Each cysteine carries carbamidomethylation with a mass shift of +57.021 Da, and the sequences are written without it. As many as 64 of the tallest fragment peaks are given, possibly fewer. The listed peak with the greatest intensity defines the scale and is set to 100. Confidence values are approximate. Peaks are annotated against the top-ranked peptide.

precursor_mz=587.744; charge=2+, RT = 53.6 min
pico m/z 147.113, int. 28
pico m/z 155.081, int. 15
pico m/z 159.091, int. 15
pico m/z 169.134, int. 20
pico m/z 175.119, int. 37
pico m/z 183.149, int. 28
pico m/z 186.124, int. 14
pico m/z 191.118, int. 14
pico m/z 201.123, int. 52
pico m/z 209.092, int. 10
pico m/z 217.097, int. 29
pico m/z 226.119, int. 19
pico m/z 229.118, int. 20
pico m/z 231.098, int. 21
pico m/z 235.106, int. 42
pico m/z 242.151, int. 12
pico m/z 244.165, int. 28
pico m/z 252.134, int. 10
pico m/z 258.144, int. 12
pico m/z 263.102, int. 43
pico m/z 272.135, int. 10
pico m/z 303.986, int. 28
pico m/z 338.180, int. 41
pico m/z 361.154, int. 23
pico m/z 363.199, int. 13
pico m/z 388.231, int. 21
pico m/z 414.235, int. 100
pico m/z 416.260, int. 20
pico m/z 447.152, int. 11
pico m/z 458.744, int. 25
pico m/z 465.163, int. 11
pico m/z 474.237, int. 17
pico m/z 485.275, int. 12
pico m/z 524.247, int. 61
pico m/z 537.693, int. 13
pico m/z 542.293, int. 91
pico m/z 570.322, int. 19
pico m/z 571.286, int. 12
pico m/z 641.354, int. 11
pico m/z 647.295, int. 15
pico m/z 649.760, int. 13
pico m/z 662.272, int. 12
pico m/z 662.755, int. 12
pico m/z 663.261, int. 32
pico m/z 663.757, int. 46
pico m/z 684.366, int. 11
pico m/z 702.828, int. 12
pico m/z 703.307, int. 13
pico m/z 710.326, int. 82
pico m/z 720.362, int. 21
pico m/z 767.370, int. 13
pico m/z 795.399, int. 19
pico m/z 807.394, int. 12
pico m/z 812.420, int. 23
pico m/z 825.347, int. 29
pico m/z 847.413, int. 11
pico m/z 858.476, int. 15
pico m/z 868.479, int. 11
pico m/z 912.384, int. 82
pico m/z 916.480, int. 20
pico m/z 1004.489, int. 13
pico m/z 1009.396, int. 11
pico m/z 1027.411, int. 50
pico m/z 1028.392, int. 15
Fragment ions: y5 (710.326), y7 (912.384), y4 (524.247), y8 (1027.411), b2 (263.102), a2 (235.106), y2 (338.180), y1 (175.119), y6 (825.347), imm W (159.091), b4-H2O (447.152), y8-H2O (1009.396), b4 (465.163)
First choice: FDSDWGEYR 99%
PTMs: none
Bonds covered: 7 of 8
Residues the ladder does not order: G6-E7

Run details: Sample from Bos taurus. Experimental condition: material: testes parenchyma. The proteins had been digested by trypsin. Instrument and fragmentation method: Q Exactive, HCD.